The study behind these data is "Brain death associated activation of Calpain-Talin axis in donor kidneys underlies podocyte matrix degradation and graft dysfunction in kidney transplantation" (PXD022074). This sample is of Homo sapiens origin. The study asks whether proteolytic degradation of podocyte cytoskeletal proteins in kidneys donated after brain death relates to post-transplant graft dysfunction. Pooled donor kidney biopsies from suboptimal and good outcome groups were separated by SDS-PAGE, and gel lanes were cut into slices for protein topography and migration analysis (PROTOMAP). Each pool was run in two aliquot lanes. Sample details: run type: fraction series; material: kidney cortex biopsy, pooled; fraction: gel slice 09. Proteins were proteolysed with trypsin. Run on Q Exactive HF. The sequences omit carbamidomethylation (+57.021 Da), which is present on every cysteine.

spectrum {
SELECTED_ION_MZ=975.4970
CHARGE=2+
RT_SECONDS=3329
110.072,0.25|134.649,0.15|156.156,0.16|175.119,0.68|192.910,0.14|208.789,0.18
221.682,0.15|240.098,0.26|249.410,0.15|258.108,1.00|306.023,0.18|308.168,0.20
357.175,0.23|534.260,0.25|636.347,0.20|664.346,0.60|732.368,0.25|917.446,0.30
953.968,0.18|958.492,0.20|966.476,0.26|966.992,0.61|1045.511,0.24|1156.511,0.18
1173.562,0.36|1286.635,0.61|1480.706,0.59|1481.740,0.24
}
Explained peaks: 175.119 -> y1+, 534.260 -> y4+, 732.368 -> y6+, 917.446 -> y9+, 1045.511 -> y10+, 1173.562 -> y11+, 1286.635 -> y12+, 1480.706 -> y14+, 258.108 -> b2+, 357.175 -> b3+, 664.346 -> b6+, 240.098 -> b2-H2O+, 636.347 -> a6+, 966.476 -> parent-H2O++, 966.992 -> parent-NH3++, 110.072 -> immonium H
Best hit: [Acetyl]-TNVLGHLQQGGAPTPFDR
Estimated confidence: 0.85
Alternatives: something unlisted, probability 0.15
Modified residues: acetylation on the N-terminus | Molecular formula: C85H132N26O27 | Precursor mass error: +2.0 ppm | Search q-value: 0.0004 | From protein: ATP-dependent 6-phosphofructokinase, liver type (PFKL, P17858) | Precursor neutral mass: 1948.979 Da